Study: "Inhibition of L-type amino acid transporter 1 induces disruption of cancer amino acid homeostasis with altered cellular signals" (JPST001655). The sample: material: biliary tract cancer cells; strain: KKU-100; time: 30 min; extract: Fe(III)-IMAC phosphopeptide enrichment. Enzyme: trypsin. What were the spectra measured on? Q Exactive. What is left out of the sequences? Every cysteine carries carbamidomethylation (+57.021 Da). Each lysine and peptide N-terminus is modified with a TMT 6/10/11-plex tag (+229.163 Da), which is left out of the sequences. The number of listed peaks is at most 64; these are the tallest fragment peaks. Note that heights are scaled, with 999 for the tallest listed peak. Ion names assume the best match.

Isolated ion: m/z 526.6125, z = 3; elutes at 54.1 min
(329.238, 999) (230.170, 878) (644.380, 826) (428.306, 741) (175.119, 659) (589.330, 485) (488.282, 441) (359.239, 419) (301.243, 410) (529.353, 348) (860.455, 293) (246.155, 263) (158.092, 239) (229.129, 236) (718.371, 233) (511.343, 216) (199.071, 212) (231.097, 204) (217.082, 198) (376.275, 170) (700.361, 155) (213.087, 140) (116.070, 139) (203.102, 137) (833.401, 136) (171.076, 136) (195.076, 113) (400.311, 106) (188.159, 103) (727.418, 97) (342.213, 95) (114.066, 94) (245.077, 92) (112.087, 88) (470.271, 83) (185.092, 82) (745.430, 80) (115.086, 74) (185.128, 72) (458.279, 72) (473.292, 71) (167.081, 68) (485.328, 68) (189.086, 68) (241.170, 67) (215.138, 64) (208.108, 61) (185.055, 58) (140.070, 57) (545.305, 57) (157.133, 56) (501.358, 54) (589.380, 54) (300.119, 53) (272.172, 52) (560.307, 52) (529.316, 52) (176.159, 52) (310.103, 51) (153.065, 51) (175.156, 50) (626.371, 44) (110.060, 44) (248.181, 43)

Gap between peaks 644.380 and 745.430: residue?
The gap equals 101.050 and corresponds to threonine (T), which has a residue mass of 101.048.

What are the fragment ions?
175.12 (y1+ +R), 246.16 (y2+ +A), 359.24 (y3+ +L), 488.28 (y4+ +E), 589.33 (y5+ +T), 718.37 (y6+ +E), 833.40 (y7+ +D), 329.24 (b1+ +V), 428.31 (b2+ +V), 529.35 (b3+ +T), 644.38 (b4+ +D), 745.43 (b5+ +T), 860.46 (b6+ +D), 158.09 (y1-NH3+), 229.13 (y2-NH3+), 342.21 (y3-NH3+), 470.27 (y4-H2O+), 700.36 (y6-H2O+), 511.34 (b3-H2O+), 626.37 (b4-H2O+), 727.42 (b5-H2O+), 301.24 (a1+), 400.31 (a2+), 501.36 (a3+), 157.13 (internal LA-CO), 185.13 (internal LA), 189.09 (internal TD-CO), 199.07 (internal TD-H2O), 203.10 (internal ET-CO), 213.09 (internal ET-H2O), 217.08 (internal TD), 231.10 (internal ET), 245.08 (internal DE), 112.09 (imm R-NH3), 230.17 (intact tag)

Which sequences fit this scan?
* VVTDTDETELAR - near certain

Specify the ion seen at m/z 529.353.
At m/z 529.353 the ion is b3+, which denotes the first 3 residues (VVT), charge 1+.

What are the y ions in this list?
y1, y2, y3, y4, y5, y6 and y7.